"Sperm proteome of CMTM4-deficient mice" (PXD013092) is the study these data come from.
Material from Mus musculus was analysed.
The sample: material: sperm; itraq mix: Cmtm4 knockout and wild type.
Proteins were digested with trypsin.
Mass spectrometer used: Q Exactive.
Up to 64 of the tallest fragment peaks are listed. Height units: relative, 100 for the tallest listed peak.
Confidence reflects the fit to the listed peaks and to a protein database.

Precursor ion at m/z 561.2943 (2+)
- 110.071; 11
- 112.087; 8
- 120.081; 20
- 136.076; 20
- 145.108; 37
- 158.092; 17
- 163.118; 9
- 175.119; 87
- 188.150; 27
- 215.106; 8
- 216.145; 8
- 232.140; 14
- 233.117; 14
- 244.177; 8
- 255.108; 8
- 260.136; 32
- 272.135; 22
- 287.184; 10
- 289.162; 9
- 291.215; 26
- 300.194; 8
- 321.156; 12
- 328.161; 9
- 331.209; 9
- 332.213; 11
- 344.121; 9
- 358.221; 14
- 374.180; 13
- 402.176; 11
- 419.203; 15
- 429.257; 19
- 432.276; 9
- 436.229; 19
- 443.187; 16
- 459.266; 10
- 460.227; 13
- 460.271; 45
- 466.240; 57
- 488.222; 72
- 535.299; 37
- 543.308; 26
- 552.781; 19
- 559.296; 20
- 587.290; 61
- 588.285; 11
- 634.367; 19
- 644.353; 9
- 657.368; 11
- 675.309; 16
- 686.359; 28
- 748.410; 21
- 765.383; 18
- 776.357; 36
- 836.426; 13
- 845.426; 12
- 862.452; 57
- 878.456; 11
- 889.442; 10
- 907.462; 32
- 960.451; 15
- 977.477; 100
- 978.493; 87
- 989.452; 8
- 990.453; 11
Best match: [+144.1021]-DNNVVFNR
Reliability: 99%
Alternatives: none close
Modified residues: an iTRAQ 4-plex tag on the N-terminus; Calculated mass: 1120.5747 Da; Precursor error: -0.6 ppm; Intensity explained: 45%; Backbone bonds with an ion: 7 of 7; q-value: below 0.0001; From protein: Mitochondrial import inner membrane translocase subunit TIM44 (Timm44, O35857); Taxon: Mus musculus; Observed mass: 1120.574 Da; Residues whose order the peaks leave open: none
Labelled peaks: {"y1": 175.119, "b3": 488.222, "b4": 587.290, "y7": 862.452, "whole tag": 145.108, "y4": 535.299, "b1": 260.136, "b5": 686.359, "y2-NH3": 272.135, "y6": 748.410, "a4": 559.296, "F immonium": 120.081, "p-NH3 2+": 552.781, "y3": 436.229, "y5": 634.367, "y1-NH3": 158.092, "y3-NH3": 419.203, "a1": 232.140, "a3": 460.227, "b2": 374.180, "y7-NH3": 845.426, "int. NNV": 328.161, "y2": 289.162, "R-NH3 immonium": 112.087}